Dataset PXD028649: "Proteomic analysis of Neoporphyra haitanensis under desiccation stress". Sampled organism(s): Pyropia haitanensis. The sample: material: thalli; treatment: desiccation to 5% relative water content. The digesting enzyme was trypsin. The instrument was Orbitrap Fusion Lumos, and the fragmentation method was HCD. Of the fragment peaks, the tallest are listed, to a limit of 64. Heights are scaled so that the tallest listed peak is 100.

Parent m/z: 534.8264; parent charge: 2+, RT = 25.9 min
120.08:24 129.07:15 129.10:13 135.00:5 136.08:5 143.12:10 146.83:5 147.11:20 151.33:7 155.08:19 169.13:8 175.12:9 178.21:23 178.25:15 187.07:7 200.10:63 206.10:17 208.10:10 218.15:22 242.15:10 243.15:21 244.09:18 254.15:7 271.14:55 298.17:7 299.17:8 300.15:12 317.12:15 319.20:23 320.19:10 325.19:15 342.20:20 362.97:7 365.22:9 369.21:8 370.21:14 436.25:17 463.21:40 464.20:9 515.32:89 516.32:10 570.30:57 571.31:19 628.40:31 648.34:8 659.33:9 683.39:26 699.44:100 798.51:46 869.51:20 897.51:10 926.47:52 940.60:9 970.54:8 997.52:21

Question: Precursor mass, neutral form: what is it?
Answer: 1067.638 Da, which is the difference m/z − 1.00728 multiplied by 2.

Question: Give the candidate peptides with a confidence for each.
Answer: GAAAVALPVTAK
P(correct): 99%
Runners-up: none

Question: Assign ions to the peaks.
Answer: b2 129.07 | y1-H2O 129.10 | y1 147.11 | b3 200.10 | y2 218.15 | int. AAV 242.15 | a4 243.15 | b4 271.14 | int. PVT 298.17 | y3 319.20 | b5 370.21 | y5 515.32 | y6 628.40 | y7 699.44 | y8 798.51

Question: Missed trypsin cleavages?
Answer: Zero missed sites.

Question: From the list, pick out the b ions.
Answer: b2, b3, b4 and b5.